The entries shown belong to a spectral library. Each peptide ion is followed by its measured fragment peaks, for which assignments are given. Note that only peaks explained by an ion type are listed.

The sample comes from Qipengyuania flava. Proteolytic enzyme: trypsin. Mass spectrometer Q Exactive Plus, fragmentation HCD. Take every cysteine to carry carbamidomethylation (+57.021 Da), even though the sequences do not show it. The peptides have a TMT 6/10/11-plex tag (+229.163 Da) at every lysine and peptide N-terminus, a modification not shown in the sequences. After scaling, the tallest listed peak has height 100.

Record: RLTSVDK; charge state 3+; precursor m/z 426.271
112.087; 17 immonium R-NH3
193.639; 18 b1++
230.170; 100 tag ion
344.218; 11 b4++
376.275; 100 y1
420.268; 18 precursor-H2O+++
451.267; 61 b6++
482.331; 17 b2-NH3
491.301; 97 y2
583.380; 12 b3-NH3
590.369; 23 y3
670.414; 28 b4-NH3
677.397; 13 y4
901.529; 13 b6
Match probability: 0.99

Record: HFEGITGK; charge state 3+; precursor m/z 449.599
102.055; 16 immonium E
110.071; 100 immonium H
120.081; 74 immonium F
230.170; 68 tag ion
322.172; 7 b3++
339.233; 5 a1
344.211; 8 y5-NH3++
350.684; 16 b4++
367.228; 39 b1
376.275; 51 y1
433.297; 54 y2
514.300; 9 b2
534.344; 42 y3
643.341; 14 b3
700.360; 29 b4
704.454; 5 y5
Match probability: 0.99